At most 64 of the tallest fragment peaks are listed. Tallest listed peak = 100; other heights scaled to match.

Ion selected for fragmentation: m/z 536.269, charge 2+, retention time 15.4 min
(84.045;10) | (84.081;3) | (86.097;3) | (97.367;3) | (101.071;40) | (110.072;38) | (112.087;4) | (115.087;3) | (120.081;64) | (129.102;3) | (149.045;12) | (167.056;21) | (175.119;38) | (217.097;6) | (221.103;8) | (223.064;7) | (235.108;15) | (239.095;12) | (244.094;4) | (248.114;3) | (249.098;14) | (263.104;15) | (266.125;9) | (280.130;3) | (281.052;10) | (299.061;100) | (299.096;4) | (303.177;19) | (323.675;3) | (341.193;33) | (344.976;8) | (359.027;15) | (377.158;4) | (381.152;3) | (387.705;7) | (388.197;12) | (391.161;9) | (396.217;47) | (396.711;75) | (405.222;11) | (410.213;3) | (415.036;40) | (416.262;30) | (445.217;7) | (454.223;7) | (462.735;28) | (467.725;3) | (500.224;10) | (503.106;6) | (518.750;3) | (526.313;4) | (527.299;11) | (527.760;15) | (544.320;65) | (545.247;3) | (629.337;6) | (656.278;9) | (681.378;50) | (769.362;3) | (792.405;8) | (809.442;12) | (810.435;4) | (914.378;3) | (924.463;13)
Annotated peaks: 175.119 y1; 303.177 y2; 416.262 y3; 544.320 y4; 681.378 y5; 341.193 y5++; 809.442 y6; 405.222 y6++; 924.463 y7; 462.735 y7++; 263.104 b2; 391.161 b3; 656.278 b5; 769.362 b6; 526.313 y4-H2O; 792.405 y6-NH3; 396.711 y6-NH3++; 454.223 y7-NH3++; 235.108 a2; 527.760 parent-NH3++; 244.094 int(DQ); 266.125 int(QH); 381.152 int(DQH); 84.045 imm. Q-NH3; 86.097 imm. L/I; 101.071 imm. Q; 110.072 imm. H; 112.087 imm. R-NH3; 120.081 imm. F
Ranked matches:
  FDQHQLQR (0.99)
Mods: none; Calculated mass: 1070.5257 Da; Cleavages seen: 7 of 7; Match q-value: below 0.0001; Protein match: Cytochrome c1 (petC, P13627); Protein positions: 229-236; Organism: Paracoccus denitrificans; Observed mass: 1070.523 Da

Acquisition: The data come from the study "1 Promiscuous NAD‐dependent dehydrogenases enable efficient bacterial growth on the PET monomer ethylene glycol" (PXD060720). organism=Paracoccus denitrificans SD1. Sample conditions: material: cells. Protease: trypsin. The peptide ions were fragmented by HCD; the mass spectrometer was Orbitrap Exploris 480.